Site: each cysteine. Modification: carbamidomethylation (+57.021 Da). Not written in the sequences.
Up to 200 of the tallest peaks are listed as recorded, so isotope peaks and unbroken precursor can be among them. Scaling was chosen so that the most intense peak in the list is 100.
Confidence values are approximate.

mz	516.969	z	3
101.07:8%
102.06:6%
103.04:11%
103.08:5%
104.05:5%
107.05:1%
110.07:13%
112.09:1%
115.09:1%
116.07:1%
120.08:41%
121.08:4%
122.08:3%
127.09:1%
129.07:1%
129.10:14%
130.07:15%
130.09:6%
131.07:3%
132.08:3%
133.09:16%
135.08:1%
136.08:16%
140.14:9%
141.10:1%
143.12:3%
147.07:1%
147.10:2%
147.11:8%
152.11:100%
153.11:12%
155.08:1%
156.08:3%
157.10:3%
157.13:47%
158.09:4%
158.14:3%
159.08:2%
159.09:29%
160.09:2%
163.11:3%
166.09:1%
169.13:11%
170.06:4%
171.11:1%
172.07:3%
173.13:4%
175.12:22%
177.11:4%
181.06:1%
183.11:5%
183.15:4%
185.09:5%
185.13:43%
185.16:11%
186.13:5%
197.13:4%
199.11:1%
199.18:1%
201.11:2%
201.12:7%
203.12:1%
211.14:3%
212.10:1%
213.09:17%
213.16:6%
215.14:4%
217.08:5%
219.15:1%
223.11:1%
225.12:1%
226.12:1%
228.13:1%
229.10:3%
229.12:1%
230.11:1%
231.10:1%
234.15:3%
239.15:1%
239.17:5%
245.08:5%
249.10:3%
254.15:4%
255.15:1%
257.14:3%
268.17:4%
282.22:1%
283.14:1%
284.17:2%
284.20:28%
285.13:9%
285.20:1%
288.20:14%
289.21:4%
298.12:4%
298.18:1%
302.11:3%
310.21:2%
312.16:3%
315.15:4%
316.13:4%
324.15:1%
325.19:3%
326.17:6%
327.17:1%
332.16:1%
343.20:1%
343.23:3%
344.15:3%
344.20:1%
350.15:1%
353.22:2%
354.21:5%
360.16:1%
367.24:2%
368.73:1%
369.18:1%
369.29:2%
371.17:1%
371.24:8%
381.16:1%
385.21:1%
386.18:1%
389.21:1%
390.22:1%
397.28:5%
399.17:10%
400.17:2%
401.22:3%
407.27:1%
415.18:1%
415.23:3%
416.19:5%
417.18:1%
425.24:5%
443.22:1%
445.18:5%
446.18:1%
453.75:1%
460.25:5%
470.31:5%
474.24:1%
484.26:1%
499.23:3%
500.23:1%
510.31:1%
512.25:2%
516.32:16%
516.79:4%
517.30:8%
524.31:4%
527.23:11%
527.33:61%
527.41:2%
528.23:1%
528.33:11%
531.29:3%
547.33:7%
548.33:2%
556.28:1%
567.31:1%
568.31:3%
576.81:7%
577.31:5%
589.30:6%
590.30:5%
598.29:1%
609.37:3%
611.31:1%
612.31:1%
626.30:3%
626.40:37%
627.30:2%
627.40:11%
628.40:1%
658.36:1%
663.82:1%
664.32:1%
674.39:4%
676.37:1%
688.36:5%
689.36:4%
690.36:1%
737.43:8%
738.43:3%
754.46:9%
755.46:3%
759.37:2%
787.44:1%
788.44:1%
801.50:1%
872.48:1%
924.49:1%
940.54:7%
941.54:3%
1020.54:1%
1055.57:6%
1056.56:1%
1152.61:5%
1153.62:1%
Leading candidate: ALVLPDWQVGVK(+68.03)R
Confidence: probable, 90%
Formula: C73H117N19O18; Monoisotopic mass: 1547.8824 Da; Explained intensity: 39%; Cleavages seen: 11 of 12; Specificity: one end was not made by the enzyme; Order not fixed by the main ion series: A1-L2
Annotation: 175.12 is y1; 371.24 is y2; 470.31 is y3; 527.33 is y4; 626.40 is y5; 754.46 is y6; 940.54 is y7; 1055.57 is y8; 1152.61 is y9; 576.81 is y9(2+); 185.13 is b2; 284.20 is b3; 397.28 is b4; 158.09 is y1-17; 354.21 is y2-17; 510.31 is y4-17; 737.43 is y6-17; 157.13 is a2; 369.29 is a4; 310.21 is int VLP; 326.17 is int LPD; 353.22 is int GVK(+68.03); 399.17 is int PDW; 425.24 is int VLPD; 512.25 is int LPDW; 527.23 is int PDWQ; 101.07 is Imm-Q; 112.09 is Imm-R-17; 159.09 is Imm-W; 158.14 is a2 isotope; 160.09 is Imm-W isotope; 186.13 is b2 isotope; 285.20 is b3 isotope; 327.17 is int LPD isotope; 400.17 is int PDW isotope; 528.23 is int PDWQ isotope; 528.33 is y4 isotope; 577.31 is y9(2+) isotope; 627.40 is y5 isotope; 628.40 is y5 2nd isotope; 755.46 is y6 isotope; 941.54 is y7 isotope; 1056.56 is y8 isotope

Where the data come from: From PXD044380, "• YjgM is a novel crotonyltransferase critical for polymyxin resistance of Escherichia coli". Biological source: Escherichia coli. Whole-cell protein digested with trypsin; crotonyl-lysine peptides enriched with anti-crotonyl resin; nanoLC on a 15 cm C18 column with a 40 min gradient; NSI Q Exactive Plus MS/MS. The sample: material: whole-cell protein; genotype: wild type; extract: crotonyl-lysine peptide enrichment. Digestion of the proteins employed trypsin. Precursors were fragmented using HCD.